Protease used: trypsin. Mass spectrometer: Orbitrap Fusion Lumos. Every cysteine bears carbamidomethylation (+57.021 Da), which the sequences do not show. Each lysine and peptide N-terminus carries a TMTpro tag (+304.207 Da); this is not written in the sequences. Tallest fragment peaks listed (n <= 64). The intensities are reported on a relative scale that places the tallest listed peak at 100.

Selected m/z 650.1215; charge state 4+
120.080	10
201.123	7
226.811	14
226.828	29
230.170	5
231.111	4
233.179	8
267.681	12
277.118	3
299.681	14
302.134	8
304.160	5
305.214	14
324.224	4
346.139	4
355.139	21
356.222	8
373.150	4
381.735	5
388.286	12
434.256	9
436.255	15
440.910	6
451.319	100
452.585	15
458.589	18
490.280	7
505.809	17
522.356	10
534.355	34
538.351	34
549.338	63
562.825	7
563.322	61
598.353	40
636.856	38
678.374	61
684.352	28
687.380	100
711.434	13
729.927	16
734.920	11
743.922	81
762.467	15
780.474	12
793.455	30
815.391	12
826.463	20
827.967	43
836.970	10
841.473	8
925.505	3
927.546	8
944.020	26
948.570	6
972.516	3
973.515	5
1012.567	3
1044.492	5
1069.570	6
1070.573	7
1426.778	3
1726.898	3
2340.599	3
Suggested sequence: ESGKDFTLVSVDLM(+15.99)K (99%)
Molecular formula: C97[13C]21H196N20[15N]6O35S | Calculated mass: 2596.4604 Da | Precursor mass error: -1.3 ppm | Matched intensity: 65% | Backbone bonds with an ion: 12 of 14 | Precursor neutral mass: 2596.457 Da | Order not shown by the fragments: S2-K4
Marked peaks: immonium F 120.080; y2-CH4SO++ 267.681; y2++ 299.681; internal SVD 302.134; cleaved tag 305.214; y3-CH4SO++ 324.224; y3++ 356.222; b1 434.256; y1 451.319; b4++ 505.809; y2-CH4SO 534.355; b5++ 563.322; y2 598.353; b6++ 636.856; b7-H2O++ 678.374; b7++ 687.380; y3 711.434; b8-H2O++ 734.920; b8++ 743.922; y4-CH4SO 762.467; b9++ 793.455; y4 826.463; b10-H2O++ 827.967; b10++ 836.970; b12++ 944.020; y6-CH4SO 948.570; y6 1012.567